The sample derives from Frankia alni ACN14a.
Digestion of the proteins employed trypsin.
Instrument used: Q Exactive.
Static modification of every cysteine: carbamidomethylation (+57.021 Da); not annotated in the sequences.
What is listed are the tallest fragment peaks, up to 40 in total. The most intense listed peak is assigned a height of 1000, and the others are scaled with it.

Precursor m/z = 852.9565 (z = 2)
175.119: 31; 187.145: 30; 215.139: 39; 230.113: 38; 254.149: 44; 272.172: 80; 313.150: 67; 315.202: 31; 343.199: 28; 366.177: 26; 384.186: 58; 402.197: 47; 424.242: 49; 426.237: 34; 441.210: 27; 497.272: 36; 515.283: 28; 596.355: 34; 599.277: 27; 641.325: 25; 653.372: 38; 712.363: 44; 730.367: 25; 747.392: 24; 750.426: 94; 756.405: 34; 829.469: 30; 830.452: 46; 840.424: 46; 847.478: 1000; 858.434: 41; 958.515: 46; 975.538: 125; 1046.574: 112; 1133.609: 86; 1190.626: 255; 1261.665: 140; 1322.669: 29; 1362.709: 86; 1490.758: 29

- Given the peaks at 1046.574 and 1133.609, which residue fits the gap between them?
  The separation is 87.035, consistent with serine (S) at residue mass 87.032.

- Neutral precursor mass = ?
  (m/z − 1.00728) × 2 = 1703.898 Da.

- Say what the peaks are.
  175.119 -> y1, 187.145 -> a2, 215.139 -> b2, 230.113 -> int TGA, 254.149 -> b3-H2O, 272.172 -> y2, 315.202 -> a4, 343.199 -> b4, 366.177 -> int PGPGG, 384.186 -> int SAQP, 424.242 -> y9++, 426.237 -> b5-H2O, 497.272 -> b6-H2O, 515.283 -> b6, 596.355 -> y6, 641.325 -> b8-H2O, 653.372 -> y7, 712.363 -> b9-H2O, 730.367 -> b9, 750.426 -> y8, 830.452 -> y9-NH3, 840.424 -> b10-H2O, 847.478 -> y9, 858.434 -> b10, 958.515 -> y10-NH3, 975.538 -> y10, 1046.574 -> y11, 1133.609 -> y12, 1190.626 -> y13, 1261.665 -> y14, 1362.709 -> y15, 1490.758 -> y17

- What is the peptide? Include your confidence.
  ITGATAGSAQPPGPGGLPR
Probability correct: 99%